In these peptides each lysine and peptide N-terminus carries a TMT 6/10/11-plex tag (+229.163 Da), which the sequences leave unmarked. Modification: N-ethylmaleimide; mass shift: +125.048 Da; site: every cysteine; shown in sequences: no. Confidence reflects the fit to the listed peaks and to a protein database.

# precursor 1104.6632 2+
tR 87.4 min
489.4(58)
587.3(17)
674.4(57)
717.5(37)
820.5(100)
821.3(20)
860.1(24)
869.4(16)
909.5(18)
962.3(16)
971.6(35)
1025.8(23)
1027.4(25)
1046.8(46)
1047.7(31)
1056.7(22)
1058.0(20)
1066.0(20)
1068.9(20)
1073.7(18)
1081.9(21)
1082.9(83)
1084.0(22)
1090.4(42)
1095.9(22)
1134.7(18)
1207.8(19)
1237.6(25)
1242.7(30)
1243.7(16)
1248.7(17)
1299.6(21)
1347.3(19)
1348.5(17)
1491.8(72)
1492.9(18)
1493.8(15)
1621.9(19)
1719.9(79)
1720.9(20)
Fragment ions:
489.4 → y2 +LK
717.5 → y4 +ID
1237.6 → y8
1621.9 → y12
971.6 → b5
1134.7 → b6 +Y
1491.8 → b9 +LED
1719.9 → b11 +ID
587.3 → b1 or y3-NH3
1095.9 → parent-H2O^2
1492.9 → b9 iso1
1720.9 → b11 iso1
What it could be:
1) KAALEYLEDIDLK (very likely, 90%)
PTMs: only the fixed ones | Elemental formula: C93[13C]12H173N18[15N]3O29 | Monoisotopic mass: 2207.3022 Da | Precursor mass error: +4.4 ppm | Explained intensity: 34% | Protein: Peroxiredoxin-like 2A (Prxl2a, Q9CYH2) | Residues: 32-44 | Taxon: Mus musculus | Neutral mass: 2207.312 Da

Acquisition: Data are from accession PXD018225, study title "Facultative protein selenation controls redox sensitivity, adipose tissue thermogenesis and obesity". Species sampled: Mus musculus. Digestion enzyme: trypsin. Measured on LTQ Orbitrap Velos (CID). Fragment masses are of low resolution, good to about 0.5 m/z.